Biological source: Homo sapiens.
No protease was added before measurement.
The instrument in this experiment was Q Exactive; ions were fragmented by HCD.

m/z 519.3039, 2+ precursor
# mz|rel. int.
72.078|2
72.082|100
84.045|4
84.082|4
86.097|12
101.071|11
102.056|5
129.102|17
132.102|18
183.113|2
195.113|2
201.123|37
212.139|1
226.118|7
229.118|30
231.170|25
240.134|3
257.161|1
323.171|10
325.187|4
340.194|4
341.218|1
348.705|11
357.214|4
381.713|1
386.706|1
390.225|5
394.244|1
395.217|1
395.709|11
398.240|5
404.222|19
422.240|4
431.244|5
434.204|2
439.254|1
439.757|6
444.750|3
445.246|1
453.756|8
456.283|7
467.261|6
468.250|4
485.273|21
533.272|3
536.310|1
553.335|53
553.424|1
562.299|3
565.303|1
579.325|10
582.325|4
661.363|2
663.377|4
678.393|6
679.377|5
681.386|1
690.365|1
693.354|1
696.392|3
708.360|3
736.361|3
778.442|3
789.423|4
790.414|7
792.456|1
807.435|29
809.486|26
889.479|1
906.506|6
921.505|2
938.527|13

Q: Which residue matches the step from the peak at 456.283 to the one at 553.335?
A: They sit 97.052 apart, and that matches proline (P) (residue mass 97.053).

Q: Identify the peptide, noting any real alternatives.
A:
- VEKQPPQVL - confident

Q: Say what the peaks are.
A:
132.102: y1
231.170: y2
456.283: y4
553.335: y5
809.486: y7
938.527: y8
229.118: b2
357.214: b3
485.273: b4
582.325: b5
679.377: b6
340.194: b6^2+
807.435: b7
404.222: b7^2+
906.506: b8
453.756: b8^2+
341.218: y3-H2O
439.254: y4-NH3
536.310: y5-NH3
792.456: y7-NH3
921.505: y8-NH3
467.261: b4-H2O
468.250: b4-NH3
565.303: b5-NH3
661.363: b6-H2O
789.423: b7-H2O
790.414: b7-NH3
395.217: b7-H2O^2+
395.709: b7-NH3^2+
889.479: b8-NH3
444.750: b8-H2O^2+
445.246: b8-NH3^2+
201.123: a2
195.113: int. PP
226.118: int. QP
257.161: int. KQ
323.171: int. QPP
325.187: int. PQV
422.240: int. PPQV
72.082: immonium V
84.045: immonium E-H2O
84.082: immonium K-NH3
86.097: immonium L/I
101.071: immonium Q
102.056: immonium E

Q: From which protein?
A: Signal transducer and activator of transcription 6 (STAT6, P42226), residues 275 to 283.